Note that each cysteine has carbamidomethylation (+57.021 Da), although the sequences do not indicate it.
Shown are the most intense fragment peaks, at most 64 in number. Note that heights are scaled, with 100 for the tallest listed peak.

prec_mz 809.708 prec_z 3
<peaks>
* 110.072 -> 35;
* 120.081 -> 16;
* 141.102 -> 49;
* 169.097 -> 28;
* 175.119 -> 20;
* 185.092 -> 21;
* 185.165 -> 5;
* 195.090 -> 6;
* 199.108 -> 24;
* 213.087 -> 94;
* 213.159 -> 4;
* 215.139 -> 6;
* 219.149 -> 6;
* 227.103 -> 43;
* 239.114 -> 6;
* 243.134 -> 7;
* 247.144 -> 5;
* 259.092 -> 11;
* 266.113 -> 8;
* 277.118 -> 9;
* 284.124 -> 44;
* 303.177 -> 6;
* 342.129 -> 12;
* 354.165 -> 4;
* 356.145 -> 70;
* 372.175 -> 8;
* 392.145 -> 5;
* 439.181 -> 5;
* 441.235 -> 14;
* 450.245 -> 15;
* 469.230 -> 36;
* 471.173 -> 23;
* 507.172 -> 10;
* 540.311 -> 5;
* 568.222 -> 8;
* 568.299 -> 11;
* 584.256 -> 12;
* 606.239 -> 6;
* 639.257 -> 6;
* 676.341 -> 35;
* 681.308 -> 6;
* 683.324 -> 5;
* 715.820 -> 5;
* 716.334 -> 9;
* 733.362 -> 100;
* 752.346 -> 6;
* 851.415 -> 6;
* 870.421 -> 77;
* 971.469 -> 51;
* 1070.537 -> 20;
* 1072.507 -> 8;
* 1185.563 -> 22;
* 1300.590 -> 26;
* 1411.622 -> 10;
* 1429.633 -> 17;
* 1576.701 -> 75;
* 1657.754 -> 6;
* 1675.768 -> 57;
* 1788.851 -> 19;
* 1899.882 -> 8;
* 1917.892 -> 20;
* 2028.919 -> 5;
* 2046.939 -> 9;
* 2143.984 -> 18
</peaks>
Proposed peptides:
  APDPEEIVFEDDVTHGPEFQR	confident, 99%
Modified residues: none; Chemical formula: C107H155N27O38; Theoretical neutral mass: 2426.1026 Da; Bonds covered: 18 of 20; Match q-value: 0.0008; Order not fixed by the main ion series: A1-P2, P17-E18
Ions assigned:
m/z 110.072: imm H
m/z 120.081: imm F
m/z 141.102: a2
m/z 169.097: b2
m/z 175.119: y1
m/z 185.092: int(PD-CO)
m/z 185.165: int(IV-CO)
m/z 199.108: int(PE-CO)
m/z 213.087: int(PD)
m/z 213.159: int(IV)
m/z 215.139: int(EI-CO)
m/z 219.149: int(VF-CO)
m/z 227.103: int(PE)
m/z 239.114: int(TH)
m/z 243.134: int(EI)
m/z 247.144: int(VF)
m/z 259.092: int(EE)
m/z 266.113: b3-H2O
m/z 277.118: int(FE)
m/z 284.124: b3
m/z 303.177: y2
m/z 342.129: int(DPE)
m/z 354.165: int(EEI-H2O)
m/z 356.145: int(PEE)
m/z 372.175: int(EEI)
m/z 392.145: int(FED)
m/z 439.181: int(PDPE)
m/z 450.245: y3
m/z 469.230: int(PEEI)
m/z 471.173: int(DPEE)
m/z 507.172: int(FEDD)
m/z 568.222: int(PDPEE)
m/z 568.299: int(PEEIV)
m/z 639.257: b6
m/z 676.341: y5
m/z 681.308: int(PDPEEI)
m/z 716.334: y6-NH3
m/z 733.362: y6
m/z 752.346: b7
m/z 851.415: b8
m/z 870.421: y7
m/z 971.469: y8
m/z 1070.537: y9
m/z 1072.507: y18²⁺
m/z 1185.563: y10
m/z 1300.590: y11
m/z 1411.622: y12-H2O
m/z 1429.633: y12
m/z 1576.701: y13
m/z 1657.754: y14-H2O
m/z 1675.768: y14
m/z 1788.851: y15
m/z 1899.882: y16-H2O
m/z 1917.892: y16
m/z 2028.919: y17-H2O
m/z 2046.939: y17
m/z 2143.984: y18

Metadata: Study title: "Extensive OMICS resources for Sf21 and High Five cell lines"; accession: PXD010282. Species in the dataset: Spodoptera frugiperda and Trichoplusia ni. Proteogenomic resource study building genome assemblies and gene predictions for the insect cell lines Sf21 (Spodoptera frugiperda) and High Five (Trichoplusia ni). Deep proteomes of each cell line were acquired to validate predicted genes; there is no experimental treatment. Sample conditions: strain: Sf21; material: cells; extract: tryptic peptides, high pH reversed-phase prefractionated; method: MaxQuant Andromeda peak list, HCD FTMS. The digesting enzyme was trypsin. The software merged each recognised isotope cluster into one peak at charge 1.